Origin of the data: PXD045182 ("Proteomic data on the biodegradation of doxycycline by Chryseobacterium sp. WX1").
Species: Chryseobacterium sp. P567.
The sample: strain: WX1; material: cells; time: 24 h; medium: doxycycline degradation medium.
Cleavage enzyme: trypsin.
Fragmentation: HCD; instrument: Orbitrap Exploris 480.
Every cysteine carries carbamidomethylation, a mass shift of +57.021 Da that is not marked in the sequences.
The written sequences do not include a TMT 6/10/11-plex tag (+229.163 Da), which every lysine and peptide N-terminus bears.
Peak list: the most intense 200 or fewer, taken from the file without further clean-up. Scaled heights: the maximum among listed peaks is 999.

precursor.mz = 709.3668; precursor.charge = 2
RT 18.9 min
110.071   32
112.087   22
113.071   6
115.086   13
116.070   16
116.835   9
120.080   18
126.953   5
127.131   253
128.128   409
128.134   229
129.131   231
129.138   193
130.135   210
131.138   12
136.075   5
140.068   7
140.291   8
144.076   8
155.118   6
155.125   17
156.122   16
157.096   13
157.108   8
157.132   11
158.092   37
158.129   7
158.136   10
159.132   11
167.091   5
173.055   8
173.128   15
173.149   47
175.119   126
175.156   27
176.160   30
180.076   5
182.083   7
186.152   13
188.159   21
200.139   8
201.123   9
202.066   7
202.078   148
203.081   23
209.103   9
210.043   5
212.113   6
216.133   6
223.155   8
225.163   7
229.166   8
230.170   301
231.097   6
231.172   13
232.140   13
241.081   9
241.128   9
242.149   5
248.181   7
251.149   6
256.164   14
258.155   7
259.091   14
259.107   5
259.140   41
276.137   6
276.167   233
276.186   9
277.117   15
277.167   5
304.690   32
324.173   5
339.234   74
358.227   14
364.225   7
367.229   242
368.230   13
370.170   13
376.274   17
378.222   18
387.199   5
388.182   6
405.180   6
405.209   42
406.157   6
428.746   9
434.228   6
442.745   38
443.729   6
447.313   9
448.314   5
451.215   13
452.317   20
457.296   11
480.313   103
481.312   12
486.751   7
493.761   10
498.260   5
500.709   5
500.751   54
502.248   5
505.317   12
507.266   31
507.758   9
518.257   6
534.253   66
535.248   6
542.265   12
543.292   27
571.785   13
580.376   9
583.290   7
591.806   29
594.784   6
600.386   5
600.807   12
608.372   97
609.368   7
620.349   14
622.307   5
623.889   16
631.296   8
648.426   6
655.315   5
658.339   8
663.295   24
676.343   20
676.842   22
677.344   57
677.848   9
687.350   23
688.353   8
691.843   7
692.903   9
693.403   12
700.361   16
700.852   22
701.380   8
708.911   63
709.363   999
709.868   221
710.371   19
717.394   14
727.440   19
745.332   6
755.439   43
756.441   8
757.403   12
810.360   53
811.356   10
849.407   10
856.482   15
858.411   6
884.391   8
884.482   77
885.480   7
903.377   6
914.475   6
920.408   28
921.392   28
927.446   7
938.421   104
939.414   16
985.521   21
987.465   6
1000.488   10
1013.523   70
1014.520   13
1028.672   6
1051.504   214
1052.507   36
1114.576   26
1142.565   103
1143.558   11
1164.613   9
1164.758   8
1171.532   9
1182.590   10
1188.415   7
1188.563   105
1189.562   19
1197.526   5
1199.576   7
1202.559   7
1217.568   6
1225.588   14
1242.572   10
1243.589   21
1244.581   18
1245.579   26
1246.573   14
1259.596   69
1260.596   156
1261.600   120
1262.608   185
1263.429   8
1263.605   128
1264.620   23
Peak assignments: 709.36 = prec(2+), 128.13 = reporter ion, 230.17 = intact tag, 127.13 = reporter ion, 367.23 = b1, 276.17 = y2, 129.13 = reporter ion, 128.13 = reporter ion, 709.87 = prec(2+) iso1, 1051.50 = y8, 130.14 = reporter ion, 129.14 = reporter ion, 175.12 = y1, 938.42 = y7, 1142.57 = b7, 480.31 = b2, 608.37 = b3, 884.48 = b5, 339.23 = a1, 1013.52 = b6, 534.25 = y4, 810.36 = y6, 755.44 = b4, 405.21 = y3, 259.14 = y2-NH3, 442.75 = b5(2+), 158.09 = y1-NH3, 1052.51 = y8 iso1, 110.07 = immonium H, 507.27 = b6(2+), 920.41 = y7-H2O, 921.39 = y7-NH3, 1114.58 = a7, 663.30 = y5, 700.85 = prec-NH3(2+), 112.09 = immonium R-NH3, 452.32 = a2, 710.37 = prec(2+) iso2, 727.44 = a4, 120.08 = immonium F, 378.22 = b4(2+), 700.36 = prec-H2O(2+), 856.48 = a5, 277.12 = internal FE, 259.09 = internal EE, 1014.52 = b6 iso1, 231.17 = intact tag iso1, 571.79 = b7(2+), 368.23 = b1 iso1, 481.31 = b2 iso1, 131.14 = reporter ion, 1143.56 = b7 iso1, 811.36 = y6 iso1, 241.08 = internal EE-H2O, 580.38 = a3, 756.44 = b4 iso1, 157.11 = y1-H2O, 258.16 = y2-H2O, 885.48 = b5 iso1, 406.16 = internal FEE, 434.23 = b5-NH3(2+), 231.10 = internal ET, 405.18 = internal QFE, 388.18 = y3-NH3, 518.26 = internal IQFE, 276.14 = internal QF, 277.17 = y2 iso1, 498.26 = b6-H2O(2+), 259.11 = internal FE-H2O, 622.31 = b8(2+), 387.20 = y3-H2O, 242.15 = internal IQ
Proposed sequence: HIQFEEETR
P(correct): 99%
Elemental formula: C59[13C]4H97N16[15N]O20
Calculated monoisotopic mass: 1416.7200 Da
Intensity explained: 69%
Observed mass: 1416.719 Da
Stretches of unproven order: none